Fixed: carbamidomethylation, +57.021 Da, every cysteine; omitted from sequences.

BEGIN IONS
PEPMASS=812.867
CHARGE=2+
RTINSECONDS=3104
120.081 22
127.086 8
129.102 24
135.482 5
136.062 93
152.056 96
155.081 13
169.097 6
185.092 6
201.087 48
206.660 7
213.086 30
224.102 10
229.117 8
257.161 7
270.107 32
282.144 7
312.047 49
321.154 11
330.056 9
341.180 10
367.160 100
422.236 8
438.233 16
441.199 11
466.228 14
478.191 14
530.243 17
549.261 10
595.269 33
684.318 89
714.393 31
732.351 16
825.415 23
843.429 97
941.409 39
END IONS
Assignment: KQS[+79.9663]LFQEPGPDVEA
How sure: 0.90
Calculated monoisotopic mass: 1623.7182 Da
Intensity explained: 53%
Bond coverage: 4 of 13
Neutral mass: 1623.719 Da
Ion assignments:
120.081 immonium F
201.087 y2-H2O
257.161 b2
270.107 int GPD
367.160 int PGPD
441.199 int PDVE
466.228 int PGPDV
530.243 y5
595.269 int PGPDVE
684.318 b5
714.393 b6-H3PO4
843.429 b7-H3PO4
941.409 b7

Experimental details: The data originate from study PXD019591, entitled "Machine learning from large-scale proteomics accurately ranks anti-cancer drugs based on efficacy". The sample was taken from Homo sapiens. The proteins underwent trypsin digestion. Acquisition instrument: Q Exactive Plus.